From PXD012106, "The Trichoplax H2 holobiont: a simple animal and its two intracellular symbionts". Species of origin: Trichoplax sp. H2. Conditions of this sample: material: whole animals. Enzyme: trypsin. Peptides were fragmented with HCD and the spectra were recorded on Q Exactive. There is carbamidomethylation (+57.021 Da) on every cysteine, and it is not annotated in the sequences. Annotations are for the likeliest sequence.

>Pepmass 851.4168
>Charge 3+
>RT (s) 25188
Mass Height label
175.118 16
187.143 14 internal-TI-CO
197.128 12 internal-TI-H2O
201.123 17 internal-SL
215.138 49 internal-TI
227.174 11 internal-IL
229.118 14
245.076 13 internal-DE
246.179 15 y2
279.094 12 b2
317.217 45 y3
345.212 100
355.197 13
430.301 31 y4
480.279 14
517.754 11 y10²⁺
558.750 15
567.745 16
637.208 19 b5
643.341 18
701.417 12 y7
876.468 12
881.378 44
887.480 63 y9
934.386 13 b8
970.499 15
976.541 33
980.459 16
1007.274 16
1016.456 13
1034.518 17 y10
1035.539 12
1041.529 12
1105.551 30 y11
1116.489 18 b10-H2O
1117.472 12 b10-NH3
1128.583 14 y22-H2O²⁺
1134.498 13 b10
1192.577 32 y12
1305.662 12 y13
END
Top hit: YDNDEPSLVTILSAM(ox)GEEAAIAVK (confident, 99%)
Modifications: oxidation on M15
Elemental formula: C110H178N26O41S
Calculated mass: 2551.2364 Da
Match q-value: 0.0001
From protein: Eukaryotic translation initiation factor 5A (TRIADDRAFT_27257, B3RZU6)
Residues: 126-149
Neutral mass: 2551.229 Da
Order not fixed by the main ion series: Y1-D2, N3-E5, P6-L8, V9-T10, G16-E17, E18-A20, V23-K24